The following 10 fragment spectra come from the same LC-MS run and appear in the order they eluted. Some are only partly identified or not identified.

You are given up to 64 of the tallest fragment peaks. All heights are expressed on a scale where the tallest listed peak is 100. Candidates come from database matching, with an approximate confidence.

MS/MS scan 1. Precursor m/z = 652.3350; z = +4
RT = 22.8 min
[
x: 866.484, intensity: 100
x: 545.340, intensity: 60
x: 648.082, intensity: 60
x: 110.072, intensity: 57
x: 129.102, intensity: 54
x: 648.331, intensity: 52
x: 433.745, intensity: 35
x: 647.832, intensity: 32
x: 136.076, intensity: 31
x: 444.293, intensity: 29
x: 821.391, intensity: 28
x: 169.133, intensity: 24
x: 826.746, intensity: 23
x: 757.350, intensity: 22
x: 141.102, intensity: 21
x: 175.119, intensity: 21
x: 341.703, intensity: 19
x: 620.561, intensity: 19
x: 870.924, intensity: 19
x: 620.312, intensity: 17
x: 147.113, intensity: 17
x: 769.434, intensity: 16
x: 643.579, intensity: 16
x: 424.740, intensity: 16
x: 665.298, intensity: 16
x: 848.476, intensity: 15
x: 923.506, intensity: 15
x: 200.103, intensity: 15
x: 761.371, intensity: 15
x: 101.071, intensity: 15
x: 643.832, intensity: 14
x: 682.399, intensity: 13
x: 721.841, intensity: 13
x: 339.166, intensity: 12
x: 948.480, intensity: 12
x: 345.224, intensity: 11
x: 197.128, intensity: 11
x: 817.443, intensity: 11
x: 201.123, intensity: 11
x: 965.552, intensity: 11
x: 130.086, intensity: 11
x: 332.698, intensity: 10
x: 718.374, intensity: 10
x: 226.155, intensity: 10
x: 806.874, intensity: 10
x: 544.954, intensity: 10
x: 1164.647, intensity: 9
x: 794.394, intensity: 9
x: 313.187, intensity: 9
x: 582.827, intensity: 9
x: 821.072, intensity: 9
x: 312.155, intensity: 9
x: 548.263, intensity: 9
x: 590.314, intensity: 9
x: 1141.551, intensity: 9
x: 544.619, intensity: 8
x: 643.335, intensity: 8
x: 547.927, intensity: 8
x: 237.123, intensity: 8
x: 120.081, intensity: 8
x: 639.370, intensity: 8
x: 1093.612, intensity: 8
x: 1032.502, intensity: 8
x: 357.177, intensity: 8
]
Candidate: KPVDEYK[+57.0215]DC[+57.0215]HLAQVPSHTVVAR
Confidence: 0.55
Other contenders: other, 0.45
Fragment assignments: {"866.48": "y_8", "545.34": "y_5", "648.08": "precursor-NH3++++", "110.07": "Imm-H", "648.33": "precursor-NH3++++ isotope", "433.75": "y_8++", "647.83": "precursor-H2O++++", "136.08": "Imm-Y", "444.29": "y_4", "821.39": "b_13++", "169.13": "int PV-CO", "826.75": "y_21+++", "175.12": "y_1", "341.70": "y_6++", "620.56": "y_21++++ isotope", "870.92": "b_14++", "620.31": "y_21++++", "769.43": "y_7", "424.74": "y_8-H2O++", "665.30": "b_10++", "848.48": "y_8-H2O", "200.10": "int AQ", "761.37": "y_19+++", "101.07": "Imm-Q", "682.40": "y_6", "721.84": "b_11++", "345.22": "y_3", "197.13": "int PV", "201.12": "int TV", "965.55": "y_9", "332.70": "y_6-H2O++", "226.16": "b_2", "1164.65": "y_11", "794.39": "y_20+++", "313.19": "int LAQ", "582.83": "y_11++", "312.16": "int PVD", "548.26": "b_13+++ isotope", "1141.55": "y_19++", "547.93": "b_13+++", "639.37": "y_12++", "1093.61": "y_10", "1032.50": "b_8"}

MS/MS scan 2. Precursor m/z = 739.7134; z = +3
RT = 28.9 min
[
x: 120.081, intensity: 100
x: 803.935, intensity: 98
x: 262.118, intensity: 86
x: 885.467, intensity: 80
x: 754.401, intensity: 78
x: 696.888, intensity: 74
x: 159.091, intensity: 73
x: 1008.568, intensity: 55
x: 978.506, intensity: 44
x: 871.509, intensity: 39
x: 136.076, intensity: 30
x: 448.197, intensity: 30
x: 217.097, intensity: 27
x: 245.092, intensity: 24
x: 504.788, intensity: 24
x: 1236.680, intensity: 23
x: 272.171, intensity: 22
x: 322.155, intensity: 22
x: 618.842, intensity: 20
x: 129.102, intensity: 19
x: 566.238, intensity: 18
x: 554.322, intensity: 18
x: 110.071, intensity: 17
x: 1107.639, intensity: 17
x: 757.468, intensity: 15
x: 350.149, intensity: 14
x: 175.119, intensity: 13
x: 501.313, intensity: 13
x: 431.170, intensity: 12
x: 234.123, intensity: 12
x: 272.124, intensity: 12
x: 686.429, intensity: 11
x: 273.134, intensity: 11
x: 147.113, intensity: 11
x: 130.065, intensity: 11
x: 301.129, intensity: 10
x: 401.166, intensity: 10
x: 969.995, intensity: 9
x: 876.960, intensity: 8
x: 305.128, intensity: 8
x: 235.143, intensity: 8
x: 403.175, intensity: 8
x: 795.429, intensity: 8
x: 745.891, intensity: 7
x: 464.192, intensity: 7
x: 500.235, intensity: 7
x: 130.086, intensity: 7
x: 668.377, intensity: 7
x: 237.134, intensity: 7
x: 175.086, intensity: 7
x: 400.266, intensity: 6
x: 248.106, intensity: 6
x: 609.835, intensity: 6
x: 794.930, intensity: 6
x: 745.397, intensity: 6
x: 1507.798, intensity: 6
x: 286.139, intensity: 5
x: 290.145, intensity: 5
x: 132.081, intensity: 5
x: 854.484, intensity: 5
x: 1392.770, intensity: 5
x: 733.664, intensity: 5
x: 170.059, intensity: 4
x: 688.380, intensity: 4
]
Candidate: FNWYVDGVEVHNAK[+57.0215]TKPR
Confidence: 0.90
Other contenders: nothing close
Precursor error: +2.6 ppm | Order not fixed by the main ion series: F1-N2
Fragment assignments: {"120.08": "Imm-F", "803.94": "y_14++", "262.12": "b_2", "885.47": "y_15++", "754.40": "y_13++", "696.89": "y_12++", "159.09": "Imm-W", "1008.57": "y_8", "978.51": "y_16++", "871.51": "y_7", "136.08": "Imm-Y", "448.20": "b_3", "245.09": "b_2-NH3", "504.79": "y_8++", "1236.68": "y_10", "272.17": "y_2", "322.16": "int WY-CO", "618.84": "y_10++", "554.32": "y_9++", "110.07": "Imm-H", "1107.64": "y_9", "757.47": "y_6", "350.15": "int WY", "175.12": "y_1", "501.31": "y_4", "431.17": "b_3-NH3", "234.12": "a_2", "272.12": "int VDG", "686.43": "y_5", "273.13": "int NW-CO", "301.13": "int NW", "401.17": "int DGVE", "970.00": "y_16-NH3++", "876.96": "y_15-NH3++", "795.43": "y_14-NH3++", "745.89": "y_13-NH3++", "464.19": "int NWY", "668.38": "y_11++", "237.13": "int VH", "400.27": "y_3", "609.84": "y_10-H2O++", "794.93": "y_14-H2O++", "745.40": "y_13-H2O++", "1507.80": "y_13", "286.14": "int GVE", "854.48": "y_7-NH3", "1392.77": "y_12", "688.38": "y_12-NH3++"}

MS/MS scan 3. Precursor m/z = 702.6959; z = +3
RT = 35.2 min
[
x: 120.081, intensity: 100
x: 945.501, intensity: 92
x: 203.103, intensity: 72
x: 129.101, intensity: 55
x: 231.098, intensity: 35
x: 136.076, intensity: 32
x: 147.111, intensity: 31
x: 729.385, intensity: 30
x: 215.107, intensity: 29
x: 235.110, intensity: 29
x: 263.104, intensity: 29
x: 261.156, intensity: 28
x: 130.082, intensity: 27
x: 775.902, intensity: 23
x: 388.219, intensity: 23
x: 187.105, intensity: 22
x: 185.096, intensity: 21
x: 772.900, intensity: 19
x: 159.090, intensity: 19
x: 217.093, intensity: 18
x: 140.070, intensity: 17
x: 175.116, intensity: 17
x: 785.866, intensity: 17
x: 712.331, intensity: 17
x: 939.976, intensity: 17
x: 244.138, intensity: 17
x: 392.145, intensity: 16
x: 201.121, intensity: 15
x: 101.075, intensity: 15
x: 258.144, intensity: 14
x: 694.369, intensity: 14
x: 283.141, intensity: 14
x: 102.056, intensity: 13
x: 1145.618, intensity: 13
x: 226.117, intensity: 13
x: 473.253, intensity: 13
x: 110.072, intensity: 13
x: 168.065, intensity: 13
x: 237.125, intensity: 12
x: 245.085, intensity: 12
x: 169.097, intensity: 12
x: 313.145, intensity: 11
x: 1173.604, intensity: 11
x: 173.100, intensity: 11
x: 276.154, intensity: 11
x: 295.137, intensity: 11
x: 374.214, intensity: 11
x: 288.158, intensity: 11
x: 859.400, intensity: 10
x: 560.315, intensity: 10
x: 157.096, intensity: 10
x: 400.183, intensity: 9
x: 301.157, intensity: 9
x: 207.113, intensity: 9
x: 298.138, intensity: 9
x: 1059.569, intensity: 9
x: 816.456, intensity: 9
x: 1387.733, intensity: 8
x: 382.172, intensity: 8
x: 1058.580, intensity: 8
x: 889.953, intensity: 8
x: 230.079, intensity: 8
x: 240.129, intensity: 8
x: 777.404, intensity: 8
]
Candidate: VDLSFSPSQSLPASHAH[+57.0215]LR
Confidence: 0.20
Other contenders: VDLSFSPSQSLPASH[+57.0215]AHLR, 0.20; other, 0.60
The doubt is over which residue is modified.
Fragment assignments for the leading candidate: {"120.08": "Imm-F", "945.50": "y_8", "729.39": "y_13++", "187.11": "a_2", "772.90": "y_14++", "175.12": "y_1", "1145.62": "y_10", "473.25": "y_8++", "110.07": "Imm-H", "400.18": "int SPSQ", "1058.58": "y_9", "889.95": "y_16++", "777.40": "y_6"}

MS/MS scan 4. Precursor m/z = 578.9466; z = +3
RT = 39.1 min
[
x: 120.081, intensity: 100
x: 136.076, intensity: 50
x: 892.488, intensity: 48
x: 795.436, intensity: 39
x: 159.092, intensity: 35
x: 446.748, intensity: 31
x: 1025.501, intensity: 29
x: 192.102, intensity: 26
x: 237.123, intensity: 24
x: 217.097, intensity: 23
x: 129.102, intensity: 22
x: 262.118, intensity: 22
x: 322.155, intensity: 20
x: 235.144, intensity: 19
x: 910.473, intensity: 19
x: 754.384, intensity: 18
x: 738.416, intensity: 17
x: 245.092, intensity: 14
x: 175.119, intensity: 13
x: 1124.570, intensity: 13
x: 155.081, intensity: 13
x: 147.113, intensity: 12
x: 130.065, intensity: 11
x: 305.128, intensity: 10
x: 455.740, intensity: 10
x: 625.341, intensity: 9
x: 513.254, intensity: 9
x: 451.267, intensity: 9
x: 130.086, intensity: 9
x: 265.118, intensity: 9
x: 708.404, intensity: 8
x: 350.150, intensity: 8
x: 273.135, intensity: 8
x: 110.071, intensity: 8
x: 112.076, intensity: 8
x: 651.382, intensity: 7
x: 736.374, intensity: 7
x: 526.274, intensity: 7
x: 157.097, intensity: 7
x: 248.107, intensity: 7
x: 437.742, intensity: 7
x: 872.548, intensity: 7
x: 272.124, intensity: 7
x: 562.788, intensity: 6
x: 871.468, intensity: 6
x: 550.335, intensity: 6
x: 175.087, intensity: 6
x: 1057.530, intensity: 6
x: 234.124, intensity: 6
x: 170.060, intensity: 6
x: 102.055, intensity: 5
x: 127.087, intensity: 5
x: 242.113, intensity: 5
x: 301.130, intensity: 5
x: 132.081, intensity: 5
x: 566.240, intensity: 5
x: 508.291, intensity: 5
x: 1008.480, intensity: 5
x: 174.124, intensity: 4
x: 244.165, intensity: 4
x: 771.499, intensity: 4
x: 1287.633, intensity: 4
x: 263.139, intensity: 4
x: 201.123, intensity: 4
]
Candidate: FNWYVDGVEVH[+57.0215]NAK
Confidence: 0.70
Other contenders: other, 0.30
Fragment assignments: {"120.08": "Imm-F", "136.08": "Imm-Y", "159.09": "Imm-W", "1025.50": "y_9", "129.10": "y_1-H2O", "262.12": "b_2", "322.16": "int WY-CO", "235.14": "int YV-CO", "910.47": "y_8", "754.38": "y_6", "245.09": "b_2-NH3", "1124.57": "y_10", "147.11": "y_1", "455.74": "y_8++", "625.34": "y_5", "513.25": "y_9++", "130.09": "y_1-NH3", "350.15": "int WY", "273.14": "int NW-CO", "110.07": "Imm-H", "736.37": "y_6-H2O", "526.27": "y_4", "157.10": "int GV", "272.12": "int VDG", "562.79": "y_10++", "234.12": "a_2", "102.06": "Imm-E", "301.13": "int NW", "1008.48": "y_9-NH3", "1287.63": "y_11", "263.14": "int YV", "201.12": "y_2-NH3"}

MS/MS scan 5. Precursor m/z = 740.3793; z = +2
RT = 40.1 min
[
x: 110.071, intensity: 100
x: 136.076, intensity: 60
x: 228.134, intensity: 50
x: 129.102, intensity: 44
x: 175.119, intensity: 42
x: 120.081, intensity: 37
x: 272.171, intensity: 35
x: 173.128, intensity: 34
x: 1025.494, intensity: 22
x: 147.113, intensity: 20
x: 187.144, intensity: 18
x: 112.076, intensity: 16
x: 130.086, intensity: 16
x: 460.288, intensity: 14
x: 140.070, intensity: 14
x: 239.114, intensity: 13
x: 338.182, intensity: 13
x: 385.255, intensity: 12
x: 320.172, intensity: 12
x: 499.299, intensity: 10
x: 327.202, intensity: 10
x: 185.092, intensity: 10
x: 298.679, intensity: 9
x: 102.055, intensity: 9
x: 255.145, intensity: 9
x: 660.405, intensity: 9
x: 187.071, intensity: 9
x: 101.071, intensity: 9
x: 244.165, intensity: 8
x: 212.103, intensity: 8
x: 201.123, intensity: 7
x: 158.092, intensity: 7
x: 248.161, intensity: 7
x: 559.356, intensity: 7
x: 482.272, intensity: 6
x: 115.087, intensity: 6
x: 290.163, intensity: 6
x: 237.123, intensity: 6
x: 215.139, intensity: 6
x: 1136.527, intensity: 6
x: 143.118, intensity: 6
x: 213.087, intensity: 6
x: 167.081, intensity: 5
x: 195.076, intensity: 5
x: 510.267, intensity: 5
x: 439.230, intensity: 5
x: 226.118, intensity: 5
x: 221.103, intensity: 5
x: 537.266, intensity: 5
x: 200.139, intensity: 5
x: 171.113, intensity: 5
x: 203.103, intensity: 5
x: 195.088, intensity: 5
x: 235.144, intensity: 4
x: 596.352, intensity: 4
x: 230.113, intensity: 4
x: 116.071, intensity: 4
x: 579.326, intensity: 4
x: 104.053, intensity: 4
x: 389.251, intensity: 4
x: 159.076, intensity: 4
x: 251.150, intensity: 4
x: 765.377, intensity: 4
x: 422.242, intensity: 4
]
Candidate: AK[+27.9949]VQPYLDDFQK
Confidence: 0.70
Other contenders: [+27.9949]-AKVQPYLDDFQK, 0.20
The doubt is over which residue is modified.
Taxon: Homo sapiens
Fragment assignments for the leading candidate: {"136.08": "Imm-Y", "228.13": "b_2", "129.10": "y_1-H2O", "120.08": "Imm-F", "1025.49": "y_8", "147.11": "y_1", "130.09": "y_1-NH3", "327.20": "b_3", "101.07": "Imm-Q", "1136.53": "y_9-NH3", "537.27": "y_4", "200.14": "a_2", "765.38": "y_6", "422.24": "y_3"}

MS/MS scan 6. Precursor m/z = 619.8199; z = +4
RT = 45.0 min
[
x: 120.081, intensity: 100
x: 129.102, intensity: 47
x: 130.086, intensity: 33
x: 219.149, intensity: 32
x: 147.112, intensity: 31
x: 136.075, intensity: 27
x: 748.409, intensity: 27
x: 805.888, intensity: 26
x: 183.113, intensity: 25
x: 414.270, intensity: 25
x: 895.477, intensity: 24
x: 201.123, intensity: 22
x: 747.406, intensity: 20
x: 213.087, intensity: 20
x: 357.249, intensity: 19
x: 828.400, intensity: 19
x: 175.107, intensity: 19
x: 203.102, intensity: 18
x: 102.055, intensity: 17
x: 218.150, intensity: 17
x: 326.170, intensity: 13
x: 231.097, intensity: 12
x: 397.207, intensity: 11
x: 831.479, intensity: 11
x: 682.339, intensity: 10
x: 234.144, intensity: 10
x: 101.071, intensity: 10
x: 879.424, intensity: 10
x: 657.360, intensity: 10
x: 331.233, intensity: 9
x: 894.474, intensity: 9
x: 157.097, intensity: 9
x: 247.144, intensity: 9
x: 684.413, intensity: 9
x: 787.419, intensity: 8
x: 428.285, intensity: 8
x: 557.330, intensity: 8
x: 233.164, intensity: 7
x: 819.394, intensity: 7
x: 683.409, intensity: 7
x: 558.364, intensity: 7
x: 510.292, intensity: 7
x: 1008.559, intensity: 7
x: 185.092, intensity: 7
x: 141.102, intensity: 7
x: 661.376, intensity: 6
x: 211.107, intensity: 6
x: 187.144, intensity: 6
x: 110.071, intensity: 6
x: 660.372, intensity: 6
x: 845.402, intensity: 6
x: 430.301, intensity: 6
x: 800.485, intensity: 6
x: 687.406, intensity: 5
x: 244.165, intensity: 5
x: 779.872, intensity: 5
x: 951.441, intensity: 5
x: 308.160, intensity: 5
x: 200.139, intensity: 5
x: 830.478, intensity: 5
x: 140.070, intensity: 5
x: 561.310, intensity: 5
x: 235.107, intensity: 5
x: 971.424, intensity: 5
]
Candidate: EVDLKDYEDQQK[+57.0215]QLEQVIAK
Confidence: 0.35
Other contenders: other, 0.65
Fragment assignments: {"129.10": "y_1-H2O", "130.09": "y_1-NH3", "147.11": "y_1", "136.08": "Imm-Y", "201.12": "a_2", "102.06": "a_1", "218.15": "y_2", "682.34": "b_6-H2O", "101.07": "Imm-Q", "331.23": "y_3", "557.33": "y_9++", "558.36": "y_5", "211.11": "b_2-H2O", "845.40": "b_7-H2O", "430.30": "y_4", "800.49": "y_7", "687.41": "y_6", "951.44": "b_15-NH3++", "200.14": "y_2-H2O"}

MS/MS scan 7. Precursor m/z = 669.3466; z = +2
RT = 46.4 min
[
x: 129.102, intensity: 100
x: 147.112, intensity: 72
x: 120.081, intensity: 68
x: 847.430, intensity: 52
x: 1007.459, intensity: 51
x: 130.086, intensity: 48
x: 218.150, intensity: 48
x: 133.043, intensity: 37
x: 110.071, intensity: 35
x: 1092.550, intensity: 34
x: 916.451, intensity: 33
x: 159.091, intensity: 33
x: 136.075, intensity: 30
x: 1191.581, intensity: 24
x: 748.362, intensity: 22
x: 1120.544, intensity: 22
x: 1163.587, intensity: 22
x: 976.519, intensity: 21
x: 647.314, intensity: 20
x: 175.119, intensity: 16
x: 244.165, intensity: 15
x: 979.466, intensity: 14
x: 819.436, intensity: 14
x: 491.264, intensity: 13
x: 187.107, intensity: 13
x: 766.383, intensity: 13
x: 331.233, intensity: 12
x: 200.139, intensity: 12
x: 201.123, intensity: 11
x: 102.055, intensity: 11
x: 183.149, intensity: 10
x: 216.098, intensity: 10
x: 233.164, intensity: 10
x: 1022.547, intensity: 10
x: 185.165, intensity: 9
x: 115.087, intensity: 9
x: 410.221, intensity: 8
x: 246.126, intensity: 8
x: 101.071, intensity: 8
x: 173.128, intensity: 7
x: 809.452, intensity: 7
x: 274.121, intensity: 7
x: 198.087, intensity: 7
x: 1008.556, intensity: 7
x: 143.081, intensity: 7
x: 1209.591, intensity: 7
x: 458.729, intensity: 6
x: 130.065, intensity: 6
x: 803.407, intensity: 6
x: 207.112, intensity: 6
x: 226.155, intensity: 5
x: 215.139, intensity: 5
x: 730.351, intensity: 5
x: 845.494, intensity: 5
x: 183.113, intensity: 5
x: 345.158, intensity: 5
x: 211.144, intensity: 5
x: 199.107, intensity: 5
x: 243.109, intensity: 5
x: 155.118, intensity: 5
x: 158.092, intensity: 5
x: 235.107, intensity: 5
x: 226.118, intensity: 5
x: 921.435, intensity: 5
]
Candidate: LFRDDTVC[+57.0215]LAK
Confidence: 0.99
Other contenders: nothing close
Precursor error: -1.7 ppm | Taxon: Homo sapiens | Cleavage: one end was not made by the enzyme | Order not fixed by the main ion series: L1-R3
Fragment assignments: {"129.10": "y_1-H2O", "147.11": "y_1", "120.08": "Imm-F", "847.43": "b_7", "1007.46": "b_8", "130.09": "y_1-NH3", "218.15": "y_2", "133.04": "Imm-C(cam)", "1092.55": "a_9", "1191.58": "b_10", "748.36": "b_6", "1120.54": "b_9", "1163.59": "a_10", "647.31": "b_5", "979.47": "a_8", "819.44": "a_7", "491.26": "y_4", "331.23": "y_3", "200.14": "y_2-H2O", "201.12": "y_2-NH3", "233.16": "a_2", "246.13": "int C[+57.0215]L-CO", "274.12": "int C[+57.0215]L", "730.35": "b_6-H2O", "345.16": "int C[+57.0215]LA", "921.44": "y_8"}

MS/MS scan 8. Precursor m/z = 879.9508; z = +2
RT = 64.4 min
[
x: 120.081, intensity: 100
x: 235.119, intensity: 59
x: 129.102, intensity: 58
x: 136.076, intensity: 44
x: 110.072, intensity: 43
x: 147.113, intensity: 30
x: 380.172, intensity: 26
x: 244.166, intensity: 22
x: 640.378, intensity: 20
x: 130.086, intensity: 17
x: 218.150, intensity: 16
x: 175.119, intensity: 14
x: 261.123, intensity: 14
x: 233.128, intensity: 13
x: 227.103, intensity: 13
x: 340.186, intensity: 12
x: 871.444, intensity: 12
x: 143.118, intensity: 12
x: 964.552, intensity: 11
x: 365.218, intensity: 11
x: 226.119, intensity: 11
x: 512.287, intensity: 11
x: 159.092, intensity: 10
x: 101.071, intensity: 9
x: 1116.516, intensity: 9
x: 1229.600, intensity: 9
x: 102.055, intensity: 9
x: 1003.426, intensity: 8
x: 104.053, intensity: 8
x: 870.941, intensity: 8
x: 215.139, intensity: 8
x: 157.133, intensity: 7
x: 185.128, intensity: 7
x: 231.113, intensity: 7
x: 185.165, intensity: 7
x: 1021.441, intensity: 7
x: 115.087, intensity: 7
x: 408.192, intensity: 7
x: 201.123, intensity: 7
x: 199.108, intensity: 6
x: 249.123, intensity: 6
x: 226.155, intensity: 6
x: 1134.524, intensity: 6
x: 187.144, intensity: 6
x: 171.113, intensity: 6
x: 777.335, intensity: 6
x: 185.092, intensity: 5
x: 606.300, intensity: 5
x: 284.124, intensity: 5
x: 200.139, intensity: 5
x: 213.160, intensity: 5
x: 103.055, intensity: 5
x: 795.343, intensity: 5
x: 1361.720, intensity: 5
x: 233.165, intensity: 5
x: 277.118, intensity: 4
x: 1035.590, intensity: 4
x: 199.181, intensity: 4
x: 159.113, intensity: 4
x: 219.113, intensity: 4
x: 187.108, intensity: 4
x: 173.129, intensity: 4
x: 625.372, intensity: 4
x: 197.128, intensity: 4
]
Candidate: no reliable match

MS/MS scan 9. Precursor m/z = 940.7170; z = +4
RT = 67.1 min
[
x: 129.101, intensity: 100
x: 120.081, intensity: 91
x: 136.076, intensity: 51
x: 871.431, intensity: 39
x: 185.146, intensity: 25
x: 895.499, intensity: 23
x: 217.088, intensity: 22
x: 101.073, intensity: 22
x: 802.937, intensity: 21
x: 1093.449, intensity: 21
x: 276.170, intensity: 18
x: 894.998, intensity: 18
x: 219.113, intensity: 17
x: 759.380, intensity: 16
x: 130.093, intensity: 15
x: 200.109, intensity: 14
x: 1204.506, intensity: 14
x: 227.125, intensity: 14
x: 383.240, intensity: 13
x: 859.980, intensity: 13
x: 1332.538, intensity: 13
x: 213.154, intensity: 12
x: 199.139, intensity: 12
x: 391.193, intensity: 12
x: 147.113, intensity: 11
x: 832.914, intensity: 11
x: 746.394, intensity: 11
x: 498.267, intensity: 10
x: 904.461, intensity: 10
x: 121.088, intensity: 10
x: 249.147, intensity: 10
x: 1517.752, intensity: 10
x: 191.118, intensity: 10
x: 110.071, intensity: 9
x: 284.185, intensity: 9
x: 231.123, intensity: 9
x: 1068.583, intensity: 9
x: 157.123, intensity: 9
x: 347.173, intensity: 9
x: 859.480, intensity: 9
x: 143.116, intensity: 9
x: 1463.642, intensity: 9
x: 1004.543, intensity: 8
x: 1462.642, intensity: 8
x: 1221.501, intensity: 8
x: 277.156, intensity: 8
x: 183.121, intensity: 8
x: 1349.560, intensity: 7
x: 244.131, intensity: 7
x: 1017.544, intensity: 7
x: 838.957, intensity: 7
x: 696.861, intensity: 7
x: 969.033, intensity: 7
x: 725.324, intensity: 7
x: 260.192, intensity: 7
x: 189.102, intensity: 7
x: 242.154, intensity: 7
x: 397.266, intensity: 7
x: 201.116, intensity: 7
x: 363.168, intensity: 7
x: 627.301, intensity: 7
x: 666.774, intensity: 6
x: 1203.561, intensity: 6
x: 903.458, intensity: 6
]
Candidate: FKDLGEENFKALVLIAFAQYLQQC[+119.0041]PFEDHVK
Confidence: 0.90
Other contenders: nothing close
Precursor error: -2.3 ppm | Taxon: Homo sapiens | Order not fixed by the main ion series: F1-K2, L4-L12, F17-Y20, P25-E27, H29-V30
Fragment assignments: {"129.10": "y_1-H2O", "120.08": "Imm-F", "136.08": "Imm-Y", "871.43": "y_7", "895.50": "b_16++ isotope", "802.94": "b_14++", "1093.45": "y_8", "276.17": "b_2", "895.00": "b_16++", "219.11": "int AF", "383.24": "y_3", "859.98": "b_15++ isotope", "1332.54": "y_10-NH3", "391.19": "b_3", "147.11": "y_1", "746.39": "b_13++", "498.27": "y_4", "191.12": "int AF-CO", "110.07": "Imm-H", "347.17": "int FAQ", "859.48": "b_15++", "1463.64": "y_11 isotope", "1462.64": "y_11", "1221.50": "y_9", "277.16": "int YL", "1349.56": "y_10", "244.13": "b_4-NH3++", "696.86": "b_12++", "725.32": "int PFEDHV", "363.17": "int AQY", "666.77": "y_10-NH3++"}

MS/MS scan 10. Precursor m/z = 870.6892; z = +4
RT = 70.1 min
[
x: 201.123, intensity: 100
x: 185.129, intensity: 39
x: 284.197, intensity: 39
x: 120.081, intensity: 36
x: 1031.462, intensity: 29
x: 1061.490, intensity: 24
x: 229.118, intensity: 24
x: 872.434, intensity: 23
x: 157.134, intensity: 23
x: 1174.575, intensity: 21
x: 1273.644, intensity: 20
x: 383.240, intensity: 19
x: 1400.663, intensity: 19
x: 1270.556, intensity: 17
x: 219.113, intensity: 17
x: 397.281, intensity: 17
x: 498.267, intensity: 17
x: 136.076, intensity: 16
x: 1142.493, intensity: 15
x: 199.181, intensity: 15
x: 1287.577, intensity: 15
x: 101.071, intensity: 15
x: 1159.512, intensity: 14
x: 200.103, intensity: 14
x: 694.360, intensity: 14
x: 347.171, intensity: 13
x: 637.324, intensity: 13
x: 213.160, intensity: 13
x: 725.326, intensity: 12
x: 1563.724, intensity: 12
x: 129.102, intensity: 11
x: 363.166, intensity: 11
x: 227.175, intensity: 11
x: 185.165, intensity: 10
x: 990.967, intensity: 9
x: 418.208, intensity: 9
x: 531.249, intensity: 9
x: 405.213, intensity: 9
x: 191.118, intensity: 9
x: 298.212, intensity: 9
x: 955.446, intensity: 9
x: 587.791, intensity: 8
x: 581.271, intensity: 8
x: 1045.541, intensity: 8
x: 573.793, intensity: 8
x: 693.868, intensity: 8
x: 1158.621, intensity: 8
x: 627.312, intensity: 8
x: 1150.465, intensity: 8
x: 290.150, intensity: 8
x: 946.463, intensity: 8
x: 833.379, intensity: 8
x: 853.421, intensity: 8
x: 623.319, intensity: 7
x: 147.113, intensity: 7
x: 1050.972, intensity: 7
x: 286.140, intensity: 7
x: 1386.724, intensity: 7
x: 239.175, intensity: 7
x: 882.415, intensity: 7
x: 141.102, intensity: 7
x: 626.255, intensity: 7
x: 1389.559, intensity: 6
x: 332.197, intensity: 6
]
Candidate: DLGEENFK[+57.0215]ALVLIAFAQYLQQC[+57.0215]PFEDHVK
Confidence: 0.60
Other contenders: other, 0.40
Fragment assignments: {"201.12": "a_2", "185.13": "int AL", "284.20": "int ALV", "120.08": "Imm-F", "1031.46": "y_8", "1061.49": "b_9", "229.12": "b_2", "157.13": "int AL-CO", "1174.58": "b_10", "1273.64": "b_11", "383.24": "y_3", "1400.66": "y_11", "1270.56": "y_10-NH3", "219.11": "int AF", "397.28": "int ALVL", "498.27": "y_4", "136.08": "Imm-Y", "1142.49": "y_9-NH3", "199.18": "int LI-CO", "1287.58": "y_10", "101.07": "Imm-Q", "1159.51": "y_9", "200.10": "int AQ", "347.17": "int FAQ", "637.32": "b_11++", "213.16": "int LV", "725.33": "int PFEDHV", "1563.72": "y_12", "129.10": "y_1-H2O", "363.17": "int AQY", "227.18": "int LI", "185.17": "int LV-CO", "990.97": "y_16++", "418.21": "int AFAQ", "531.25": "b_9++", "405.21": "int QYL", "191.12": "int AF-CO", "298.21": "int LIA", "955.45": "y_15++", "587.79": "b_10++", "693.87": "b_12++", "627.31": "y_5", "290.15": "int AFA", "853.42": "y_7-H2O", "147.11": "y_1", "286.14": "b_3", "1386.72": "b_12", "626.26": "int PFEDH", "332.20": "int IAF"}

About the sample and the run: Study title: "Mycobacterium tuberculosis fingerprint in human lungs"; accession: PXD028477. Organisms in this study: Homo sapiens and Mycobacterium tuberculosis H37Rv. Conditions of this sample: material: exhaled breath condensate; extract: total protein, trypsin digest. Proteins were subjected to digestion with trypsin. Instrument = Q Exactive HF-X.